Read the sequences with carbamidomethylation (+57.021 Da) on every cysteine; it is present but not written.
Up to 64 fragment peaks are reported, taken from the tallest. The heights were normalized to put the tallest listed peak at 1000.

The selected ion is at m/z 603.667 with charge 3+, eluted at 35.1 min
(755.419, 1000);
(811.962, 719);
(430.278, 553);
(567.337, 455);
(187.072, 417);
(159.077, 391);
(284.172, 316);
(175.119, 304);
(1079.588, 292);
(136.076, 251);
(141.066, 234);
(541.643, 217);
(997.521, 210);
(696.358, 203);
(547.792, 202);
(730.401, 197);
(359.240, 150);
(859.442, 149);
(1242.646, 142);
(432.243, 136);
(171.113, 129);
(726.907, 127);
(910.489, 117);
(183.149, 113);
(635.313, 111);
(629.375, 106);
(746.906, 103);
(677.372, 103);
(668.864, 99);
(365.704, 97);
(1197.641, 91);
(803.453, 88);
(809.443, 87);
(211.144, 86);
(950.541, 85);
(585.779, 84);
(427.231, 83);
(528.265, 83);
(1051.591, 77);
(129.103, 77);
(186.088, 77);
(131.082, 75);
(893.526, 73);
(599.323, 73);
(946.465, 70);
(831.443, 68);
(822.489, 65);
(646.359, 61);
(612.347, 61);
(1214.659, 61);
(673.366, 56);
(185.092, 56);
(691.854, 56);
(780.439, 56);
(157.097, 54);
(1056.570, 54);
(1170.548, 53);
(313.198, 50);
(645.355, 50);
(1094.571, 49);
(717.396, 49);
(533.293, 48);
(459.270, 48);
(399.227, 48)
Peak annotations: 175.12 is y1, 359.24 is y3, 430.28 is y4, 567.34 is y5, 284.17 is y5^2, 730.40 is y6, 365.70 is y6^2, 859.44 is y7, 1197.64 is y10, 599.32 is y10^2, 677.37 is y11^2, 726.91 is y12^2, 755.42 is y13^2, 811.96 is y14^2, 541.64 is y14^3, 187.07 is b2, 612.35 is b6, 822.49 is b8, 950.54 is b9, 1079.59 is b10, 1242.65 is b11, 668.86 is y11-17^2, 746.91 is y13-17^2, 803.45 is y14-17^2, 159.08 is a2, 1051.59 is a10, 1214.66 is a11, 129.10 is internal GV-28, 157.10 is internal GV, 171.11 is internal LG, 313.20 is internal GVR, 136.08 is immonium Y
Suggested sequence: GELGVRPLQEYHAALR (probable, 90%)
Mods: none | Explained intensity: 71% | Cleavages seen: 12 of 15 | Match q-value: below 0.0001 | Measured neutral mass: 1807.979 Da
Probably co-isolated: LPSTIYTPSTK (2+), giving 211.14 is b2, 399.23 is b4, 432.24 is y4, 533.29 is y5, 696.36 is y6, 809.44 is y7, 910.49 is y8, 997.52 is y9, 1094.57 is y10

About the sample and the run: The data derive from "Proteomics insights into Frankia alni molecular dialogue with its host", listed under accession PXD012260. Derived from Frankia alni ACN14a. Sample details: strain: ACN14a. Proteolytic enzyme: trypsin. Spectrometer: Q Exactive.